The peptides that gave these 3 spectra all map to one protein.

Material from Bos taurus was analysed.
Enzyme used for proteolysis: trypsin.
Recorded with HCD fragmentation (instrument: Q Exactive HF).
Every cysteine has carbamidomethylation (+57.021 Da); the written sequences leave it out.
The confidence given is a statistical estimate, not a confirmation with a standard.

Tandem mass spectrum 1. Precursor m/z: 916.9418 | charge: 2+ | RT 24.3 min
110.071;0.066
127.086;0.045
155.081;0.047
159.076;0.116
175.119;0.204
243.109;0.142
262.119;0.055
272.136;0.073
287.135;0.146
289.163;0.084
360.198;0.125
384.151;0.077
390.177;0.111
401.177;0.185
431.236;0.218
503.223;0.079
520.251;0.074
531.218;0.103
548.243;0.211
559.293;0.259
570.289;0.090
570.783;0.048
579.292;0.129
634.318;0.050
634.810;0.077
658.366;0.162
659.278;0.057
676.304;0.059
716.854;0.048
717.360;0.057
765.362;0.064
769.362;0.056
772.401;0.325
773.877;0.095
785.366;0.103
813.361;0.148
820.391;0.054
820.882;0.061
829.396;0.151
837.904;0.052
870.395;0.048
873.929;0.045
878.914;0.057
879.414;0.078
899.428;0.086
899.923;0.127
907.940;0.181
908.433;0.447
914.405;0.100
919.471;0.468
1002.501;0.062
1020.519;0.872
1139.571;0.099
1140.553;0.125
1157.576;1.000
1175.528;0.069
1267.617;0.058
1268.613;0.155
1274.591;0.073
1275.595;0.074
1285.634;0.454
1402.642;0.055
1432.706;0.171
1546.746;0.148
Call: SAQNFQHTFNVQAANR 0.99
Explained peaks:
110.071,Imm-H
159.076,b2
175.119,y1
243.109,int QN
262.119,int NF
272.136,y2-NH3
287.135,b3
289.163,y2
360.198,y3
384.151,b4-NH3
390.177,int QNF
401.177,b4
431.236,y4
520.251,a5
531.218,b5-NH3
548.243,b5
559.293,y5
570.289,y10-H2O²⁺
570.783,y10-NH3²⁺
579.292,y10²⁺
634.318,y11-H2O²⁺
634.810,y11-NH3²⁺
658.366,y6
659.278,b6-NH3
676.304,b6
716.854,y12²⁺
717.360,y12²⁺ isotope
765.362,y13-NH3²⁺
772.401,y7
773.877,y13²⁺
785.366,a7
813.361,b7
820.882,b15-H2O²⁺
829.396,y14-NH3²⁺
837.904,y14²⁺
907.940,prec-H2O²⁺
908.433,prec-NH3²⁺
914.405,b8
919.471,y8
1002.501,y9-H2O
1020.519,y9
1139.571,y10-H2O
1140.553,y10-NH3
1157.576,y10
1175.528,b10
1267.617,y11-H2O
1268.613,y11-NH3
1274.591,b11
1275.595,b11 isotope
1285.634,y11
1402.642,b12
1432.706,y12
1546.746,y13

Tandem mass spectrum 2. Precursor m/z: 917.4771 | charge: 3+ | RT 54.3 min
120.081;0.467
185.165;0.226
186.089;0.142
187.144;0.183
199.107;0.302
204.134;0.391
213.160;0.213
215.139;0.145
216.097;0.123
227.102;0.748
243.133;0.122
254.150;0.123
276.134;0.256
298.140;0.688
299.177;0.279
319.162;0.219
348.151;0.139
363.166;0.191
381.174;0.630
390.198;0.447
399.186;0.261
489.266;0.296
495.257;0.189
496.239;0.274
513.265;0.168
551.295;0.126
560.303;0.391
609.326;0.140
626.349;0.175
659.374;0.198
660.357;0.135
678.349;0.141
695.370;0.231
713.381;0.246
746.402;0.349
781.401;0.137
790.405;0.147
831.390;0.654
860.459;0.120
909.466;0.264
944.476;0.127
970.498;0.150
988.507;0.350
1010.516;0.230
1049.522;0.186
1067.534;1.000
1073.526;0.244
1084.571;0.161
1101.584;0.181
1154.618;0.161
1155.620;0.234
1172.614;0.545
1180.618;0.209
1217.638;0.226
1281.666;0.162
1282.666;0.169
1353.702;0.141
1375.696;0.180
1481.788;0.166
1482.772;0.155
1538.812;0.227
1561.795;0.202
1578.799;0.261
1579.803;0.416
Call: QGIVDLSFQLAPEATLGTYSVAVADGK 0.99
Explained peaks:
120.081,Imm-F
185.165,int IV-CO
186.089,b2
187.144,int TL-CO
199.107,int PE-CO
204.134,y2
213.160,int IV
215.139,int TL
227.102,int PE
276.134,int FQ
298.140,int APE
319.162,y3
363.166,int SFQ
390.198,y4
399.186,int PEAT
489.266,y5
495.257,b5-H2O
496.239,b5-NH3
513.265,b5
560.303,y6
609.326,b6-NH3
626.349,b6
659.374,y7
695.370,b7-H2O
713.381,b7
746.402,y8
909.466,y9
970.498,b9-H2O
988.507,b9
1010.516,y10
1049.522,y11-H2O
1067.534,y11
1084.571,b10-NH3
1101.584,b10
1154.618,b11-H2O
1180.618,y12
1281.666,y13
1282.666,y13 isotope
1578.799,y16
1579.803,y16 isotope

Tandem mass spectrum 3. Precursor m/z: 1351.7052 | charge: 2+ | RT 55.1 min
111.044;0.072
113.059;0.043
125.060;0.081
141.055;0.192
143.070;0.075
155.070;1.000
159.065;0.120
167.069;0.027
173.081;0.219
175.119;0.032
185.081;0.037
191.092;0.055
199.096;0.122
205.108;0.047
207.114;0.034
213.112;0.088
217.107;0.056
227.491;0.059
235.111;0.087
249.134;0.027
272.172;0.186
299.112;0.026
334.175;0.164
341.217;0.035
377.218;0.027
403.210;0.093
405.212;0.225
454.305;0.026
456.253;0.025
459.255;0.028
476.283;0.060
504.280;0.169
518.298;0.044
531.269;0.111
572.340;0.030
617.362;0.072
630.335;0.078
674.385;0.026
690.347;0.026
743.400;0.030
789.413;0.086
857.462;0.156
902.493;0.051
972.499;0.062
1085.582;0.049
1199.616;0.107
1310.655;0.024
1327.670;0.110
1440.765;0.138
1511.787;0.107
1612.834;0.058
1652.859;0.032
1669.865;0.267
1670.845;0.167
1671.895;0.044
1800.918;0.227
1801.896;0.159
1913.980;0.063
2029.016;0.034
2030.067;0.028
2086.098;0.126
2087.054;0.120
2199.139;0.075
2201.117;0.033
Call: AYVAVLGDIMGTALQNLDNLVQMPR 0.99
Explained peaks:
175.119,y1
207.114,a2
235.111,b2
272.172,y2
334.175,b3
341.217,int LVQ
377.218,a4
403.210,y3
405.212,b4
476.283,a5
504.280,b5
531.269,y4
617.362,b6
630.335,y5
674.385,b7
789.413,b8
857.462,y7
902.493,b9
972.499,y8
1085.582,y9
1199.616,y10
1310.655,y11-NH3
1327.670,y11
1440.765,y12
1511.787,y13
1612.834,y14
1652.859,y15-NH3
1669.865,y15
1800.918,y16
1913.980,y17
2029.016,y18
2199.139,y20

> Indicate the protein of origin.
Alpha-2-macroglobulin like 1 (A2ML1, F1MB32).

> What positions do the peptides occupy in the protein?
QGIVDLSFQLAPEATLGTYSVAVADGK (180-206), AYVAVLGDIMGTALQNLDNLVQMPR (948-972), SAQNFQHTFNVQAANR (1272-1287).

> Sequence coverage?
68 of the 1458 residues, or 5%.